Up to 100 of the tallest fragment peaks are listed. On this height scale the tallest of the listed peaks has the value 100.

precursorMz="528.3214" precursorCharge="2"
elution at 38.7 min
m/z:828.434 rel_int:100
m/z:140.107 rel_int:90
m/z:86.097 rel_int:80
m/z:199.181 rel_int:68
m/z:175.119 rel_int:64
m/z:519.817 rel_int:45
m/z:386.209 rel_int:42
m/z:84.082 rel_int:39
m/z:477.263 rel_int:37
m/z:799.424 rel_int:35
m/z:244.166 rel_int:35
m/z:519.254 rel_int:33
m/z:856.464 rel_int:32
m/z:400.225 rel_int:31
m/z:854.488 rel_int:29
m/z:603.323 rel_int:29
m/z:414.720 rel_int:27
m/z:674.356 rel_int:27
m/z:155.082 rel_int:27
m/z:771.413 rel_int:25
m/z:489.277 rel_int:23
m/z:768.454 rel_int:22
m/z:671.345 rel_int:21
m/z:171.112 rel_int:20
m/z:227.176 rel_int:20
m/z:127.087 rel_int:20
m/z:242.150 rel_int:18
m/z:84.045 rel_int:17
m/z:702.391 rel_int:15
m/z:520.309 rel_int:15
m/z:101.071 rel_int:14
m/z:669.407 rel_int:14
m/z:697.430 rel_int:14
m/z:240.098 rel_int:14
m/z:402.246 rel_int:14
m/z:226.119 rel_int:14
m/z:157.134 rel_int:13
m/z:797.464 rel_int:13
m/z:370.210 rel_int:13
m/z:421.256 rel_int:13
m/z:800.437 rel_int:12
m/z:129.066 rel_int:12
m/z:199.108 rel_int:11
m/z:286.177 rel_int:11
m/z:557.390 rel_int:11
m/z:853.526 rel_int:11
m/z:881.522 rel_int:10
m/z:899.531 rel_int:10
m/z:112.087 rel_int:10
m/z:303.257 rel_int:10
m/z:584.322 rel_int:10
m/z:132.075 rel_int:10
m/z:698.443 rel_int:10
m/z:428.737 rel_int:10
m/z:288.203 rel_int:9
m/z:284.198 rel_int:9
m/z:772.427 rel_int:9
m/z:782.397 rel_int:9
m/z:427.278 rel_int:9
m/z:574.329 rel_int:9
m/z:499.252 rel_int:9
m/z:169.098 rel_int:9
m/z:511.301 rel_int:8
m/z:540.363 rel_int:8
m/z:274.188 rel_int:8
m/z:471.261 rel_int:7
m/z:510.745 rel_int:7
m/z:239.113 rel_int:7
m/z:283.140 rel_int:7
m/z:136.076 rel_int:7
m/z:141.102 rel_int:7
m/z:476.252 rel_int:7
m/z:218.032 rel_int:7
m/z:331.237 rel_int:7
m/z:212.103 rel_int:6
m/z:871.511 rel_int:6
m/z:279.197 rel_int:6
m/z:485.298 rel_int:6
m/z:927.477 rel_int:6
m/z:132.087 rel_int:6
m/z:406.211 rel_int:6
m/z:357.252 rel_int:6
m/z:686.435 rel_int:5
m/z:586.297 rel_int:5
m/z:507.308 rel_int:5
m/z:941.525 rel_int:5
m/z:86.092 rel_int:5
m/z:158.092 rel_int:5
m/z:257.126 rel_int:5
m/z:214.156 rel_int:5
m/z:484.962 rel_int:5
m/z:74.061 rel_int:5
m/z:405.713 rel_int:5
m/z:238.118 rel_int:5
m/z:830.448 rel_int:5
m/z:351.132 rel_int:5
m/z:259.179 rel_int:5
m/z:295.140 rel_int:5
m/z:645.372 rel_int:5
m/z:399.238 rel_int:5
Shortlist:
#1 K(+56.03)GQELRLR (0.90)
Modifications: propionylation on K1; Molecular formula: C45H82N16O13; Calculated mass: 1054.6247 Da; Explained intensity: 23%; Cleavages seen: 6 of 7; Protein match: DNA-directed RNA polymerase II subunit RPB3 (POLR2C, P19387); Residues: 155-162; Observed mass: 1054.628 Da
Interpreted peaks: imm E-H2O = 84.045; imm L/I = 86.097; imm Q = 101.071; imm R-NH3 = 112.087; a1 = 157.134; y1-NH3 = 158.092; y1 = 175.119; a2 = 214.156; b2 = 242.150; y4++ = 279.197; y2 = 288.203; b3 = 370.210; y6-NH3++ = 399.238; y3-NH3 = 427.278; b4 = 499.252; y4-NH3 = 540.363; y4 = 557.390; y5-NH3 = 669.407; y5 = 686.435; y6-NH3 = 797.464; a7 = 853.526; y7-NH3 = 854.488; y7 = 871.511; b7 = 881.522

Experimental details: The sample was sourced from Homo sapiens. Conditions of this sample: strain: U2OS; material: cells (histone gel bands from total extract). Proteins were digested with trypsin. Spectra from Q Exactive HF, fragmentation method HCD.